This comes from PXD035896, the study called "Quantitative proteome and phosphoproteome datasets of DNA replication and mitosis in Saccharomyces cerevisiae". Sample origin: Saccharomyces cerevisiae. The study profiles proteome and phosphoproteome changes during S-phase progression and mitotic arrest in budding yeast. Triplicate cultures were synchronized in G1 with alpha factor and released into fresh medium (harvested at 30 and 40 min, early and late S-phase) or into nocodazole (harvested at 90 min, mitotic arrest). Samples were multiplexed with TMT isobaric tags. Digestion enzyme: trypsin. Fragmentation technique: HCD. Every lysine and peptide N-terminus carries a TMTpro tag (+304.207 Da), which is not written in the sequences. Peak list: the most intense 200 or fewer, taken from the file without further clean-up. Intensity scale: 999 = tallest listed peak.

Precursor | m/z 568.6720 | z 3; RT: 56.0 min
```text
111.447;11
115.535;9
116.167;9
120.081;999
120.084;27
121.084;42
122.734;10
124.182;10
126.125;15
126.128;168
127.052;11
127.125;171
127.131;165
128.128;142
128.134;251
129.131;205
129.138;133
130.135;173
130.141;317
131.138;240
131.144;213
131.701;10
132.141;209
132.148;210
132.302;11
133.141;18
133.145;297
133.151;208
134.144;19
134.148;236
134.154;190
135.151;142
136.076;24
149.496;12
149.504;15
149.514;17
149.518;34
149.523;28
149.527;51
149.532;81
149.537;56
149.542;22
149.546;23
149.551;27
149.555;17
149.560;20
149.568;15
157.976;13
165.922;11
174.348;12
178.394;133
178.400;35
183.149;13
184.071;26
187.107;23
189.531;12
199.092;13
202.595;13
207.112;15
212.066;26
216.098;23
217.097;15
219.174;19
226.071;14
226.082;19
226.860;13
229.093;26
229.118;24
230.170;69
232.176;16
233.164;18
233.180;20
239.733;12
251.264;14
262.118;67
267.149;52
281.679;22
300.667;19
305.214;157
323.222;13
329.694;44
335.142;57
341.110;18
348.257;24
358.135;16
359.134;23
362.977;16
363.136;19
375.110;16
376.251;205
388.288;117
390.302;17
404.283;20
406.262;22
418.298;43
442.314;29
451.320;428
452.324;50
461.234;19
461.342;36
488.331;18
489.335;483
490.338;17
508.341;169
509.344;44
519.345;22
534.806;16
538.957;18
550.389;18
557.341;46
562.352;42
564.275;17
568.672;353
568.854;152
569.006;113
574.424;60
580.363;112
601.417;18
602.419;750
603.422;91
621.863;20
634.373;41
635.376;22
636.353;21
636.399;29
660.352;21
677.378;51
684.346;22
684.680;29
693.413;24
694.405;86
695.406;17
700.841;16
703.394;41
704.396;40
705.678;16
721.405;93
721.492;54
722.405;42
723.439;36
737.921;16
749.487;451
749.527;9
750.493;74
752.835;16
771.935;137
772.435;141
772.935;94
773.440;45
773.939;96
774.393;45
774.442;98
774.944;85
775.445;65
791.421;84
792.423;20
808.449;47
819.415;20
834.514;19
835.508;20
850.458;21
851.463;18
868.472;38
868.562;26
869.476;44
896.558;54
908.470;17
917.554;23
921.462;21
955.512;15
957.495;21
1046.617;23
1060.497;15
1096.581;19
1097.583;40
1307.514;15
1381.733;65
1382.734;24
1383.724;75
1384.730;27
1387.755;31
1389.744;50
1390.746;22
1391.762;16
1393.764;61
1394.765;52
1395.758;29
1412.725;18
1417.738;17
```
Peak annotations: 451.320 is y1 | 580.363 is y2 | 694.405 is y3 | 808.449 is y4 | 955.512 is y5 | 376.251 is b1 | 489.335 is b2 | 602.419 is b3 | 749.487 is b4 | 896.558 is b5 | 562.352 is y2-H2O | 281.679 is y2-H2O++ | 677.378 is y3-NH3 | 791.421 is y4-NH3 | 348.257 is a1 | 461.342 is a2 | 574.424 is a3 | 721.492 is a4 | 868.562 is a5 | 568.672 is precursor+++ | 229.093 is int(NN) | 262.118 is int(FN) | 358.135 is int(NNE) | 120.081 is imm(F) | 305.214 is intact tag | 126.125 is reporter | 126.128 is reporter | 127.125 is reporter | 127.131 is reporter | 128.128 is reporter | 128.134 is reporter | 129.131 is reporter | 129.138 is reporter | 130.135 is reporter | 130.141 is reporter | 131.138 is reporter | 131.144 is reporter | 132.141 is reporter | 132.148 is reporter | 133.141 is reporter | 133.145 is reporter | 133.151 is reporter | 134.144 is reporter | 134.148 is reporter | 134.154 is reporter | 135.151 is reporter | 121.084 is imm(F) 13C | 452.324 is y1 13C | 490.338 is b2 13C | 569.006 is precursor+++ 13C | 603.422 is b3 13C | 695.406 is y3 13C | 750.493 is b4 13C | 792.423 is y4-NH3 13C
First choice: ALLFFNNEK
Reliability: very high
Could also be: none
Modifications: only the fixed ones; Elemental formula: C68[13C]14H128N14[15N]4O20; Theoretical neutral mass: 1702.9903 Da; Precursor error: +2.2 ppm; Share of listed intensity explained: 66%; Cleavages seen: 8 of 8; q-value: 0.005; Protein's organism: Saccharomyces cerevisiae; Measured neutral mass: 1702.994 Da